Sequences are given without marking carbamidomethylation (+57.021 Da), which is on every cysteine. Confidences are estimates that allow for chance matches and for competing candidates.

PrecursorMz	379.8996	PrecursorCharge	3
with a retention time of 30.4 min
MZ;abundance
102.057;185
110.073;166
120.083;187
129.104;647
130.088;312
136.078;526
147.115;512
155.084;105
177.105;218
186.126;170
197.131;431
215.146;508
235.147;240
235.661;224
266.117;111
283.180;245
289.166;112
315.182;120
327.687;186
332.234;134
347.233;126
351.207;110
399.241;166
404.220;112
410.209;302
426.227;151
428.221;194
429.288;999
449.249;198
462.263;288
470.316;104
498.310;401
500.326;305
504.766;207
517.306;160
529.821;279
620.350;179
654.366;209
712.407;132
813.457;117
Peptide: QIEGPLAPGKK, probability 99%
Formula: C51H88N14O15
Calculated mass: 1136.6554 Da
Error: +19.0 ppm
Explained intensity: 45%
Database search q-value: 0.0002
Taxon: Brochothrix thermosphacta
Measured neutral mass: 1136.677 Da
Annotation: 429.288 is y4, 129.104 is y1-H2O, 147.115 is y1, 215.146 is y4^2, 130.088 is y1-NH3, 500.326 is y5, 410.209 is b4-H2O, 283.180 is int PGK, 428.221 is b4, 102.057 is imm E, 620.350 is b6-H2O, 332.234 is y3

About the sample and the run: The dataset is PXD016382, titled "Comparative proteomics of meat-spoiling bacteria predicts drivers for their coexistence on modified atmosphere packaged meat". The sample: material: bacterial cells; medium: meat simulation medium; time: exponential growth phase. Digestion was done with trypsin. Spectra were acquired by HCD fragmentation; the instrument was Q Exactive HF-X.